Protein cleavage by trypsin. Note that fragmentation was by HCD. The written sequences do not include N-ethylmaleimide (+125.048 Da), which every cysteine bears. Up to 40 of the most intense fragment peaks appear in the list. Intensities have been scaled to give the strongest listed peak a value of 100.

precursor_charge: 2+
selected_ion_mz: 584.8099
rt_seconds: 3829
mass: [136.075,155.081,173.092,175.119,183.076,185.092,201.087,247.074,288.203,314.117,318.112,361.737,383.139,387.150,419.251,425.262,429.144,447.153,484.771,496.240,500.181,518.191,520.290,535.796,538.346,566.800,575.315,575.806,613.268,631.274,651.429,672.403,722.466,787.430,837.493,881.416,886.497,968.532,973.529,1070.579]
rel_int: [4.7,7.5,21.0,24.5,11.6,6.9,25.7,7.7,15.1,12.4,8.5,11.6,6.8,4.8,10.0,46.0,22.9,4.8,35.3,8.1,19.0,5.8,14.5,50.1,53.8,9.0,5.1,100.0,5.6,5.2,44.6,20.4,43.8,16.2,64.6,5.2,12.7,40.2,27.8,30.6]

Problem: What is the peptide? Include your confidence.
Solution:
* EAMDALLHLR (99%)

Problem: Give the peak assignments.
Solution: 173.092: a2; 175.119: y1; 183.076: b2-H2O; 201.087: b2; 247.074: internal-MD; 288.203: y2; 314.117: b3-H2O; 318.112: internal-AMD; 361.737: y6++; 419.251: y7++; 425.262: y3; 429.144: b4-H2O; 447.153: b4; 484.771: y8++; 500.181: b5-H2O; 518.191: b5; 520.290: y9++; 538.346: y4; 575.806: precursor-H2O++; 613.268: b6-H2O; 631.274: b6; 651.429: y5; 722.466: y6; 837.493: y7; 881.416: b8; 968.532: y8

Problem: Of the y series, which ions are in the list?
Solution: y1, y2, y3, y4, y5, y6, y7, y8 and y9.

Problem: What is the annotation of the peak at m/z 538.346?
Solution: It is y4 at m/z 538.346: the last 4 residues (LHLR), charge 1+.

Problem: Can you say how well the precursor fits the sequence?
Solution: The mass error is -1.5 ppm, as the calculated m/z is 584.8108.

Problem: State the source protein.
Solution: BY PROTMAP: gi|472582581|gb|EMS20259.1| pentatricopeptide repeat protein [Rhodosporidium toruloides NP11] (FGENESH: predicted gene_5.372, A0A0K3CIC4, Rhodotorula toruloides), residues 452 to 461; it is shared, with other genes numbering 1.